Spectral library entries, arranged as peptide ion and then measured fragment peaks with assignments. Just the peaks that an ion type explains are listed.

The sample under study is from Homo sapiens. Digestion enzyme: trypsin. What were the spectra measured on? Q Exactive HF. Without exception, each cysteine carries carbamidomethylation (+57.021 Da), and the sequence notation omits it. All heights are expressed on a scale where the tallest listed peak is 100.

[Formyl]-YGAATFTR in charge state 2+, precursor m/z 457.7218
74.061, int 18 <Imm-T>
101.071, int 14 <int GA-CO>
120.081, int 73 <Imm-F>
129.066, int 13 <int GA>
129.112, int 7 <Imm-R>
136.076, int 41 <Imm-Y>
164.071, int 21 <a1>
175.119, int 39 <y1>
192.066, int 34 <b1>
249.086, int 100 <b2>
276.163, int 15 <y2>
292.130, int 28 <a3>
320.124, int 54 <b3>
423.233, int 33 <y3>
524.283, int 81 <y4>
577.308, int 19 <y5-H2O>
578.298, int 9 <y5-NH3>
595.317, int 88 <y5>
666.346, int 10 <y6>
Posterior probability: 90%

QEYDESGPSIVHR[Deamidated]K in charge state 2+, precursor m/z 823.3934
129.102, int 81 <y1-H2O>
130.086, int 45 <y1-NH3>
136.075, int 75 <Imm-Y>
147.112, int 100 <y1>
230.113, int 38 <a2>
240.097, int 30 <b2-H2O>
258.108, int 61 <b2>
304.198, int 28 <y2>
424.226, int 27 <y3-NH3>
441.254, int 52 <y3>
518.184, int 30 <b4-H2O>
519.181, int 93 <b4-NH3>
540.324, int 34 <y4>
647.234, int 40 <b5-H2O>
648.224, int 43 <b5-NH3>
665.252, int 88 <b5>
814.395, int 42 <prec-H2O(2+)>
837.486, int 28 <y7>
894.517, int 49 <y8>
981.553, int 35 <y9>
Posterior probability: 90%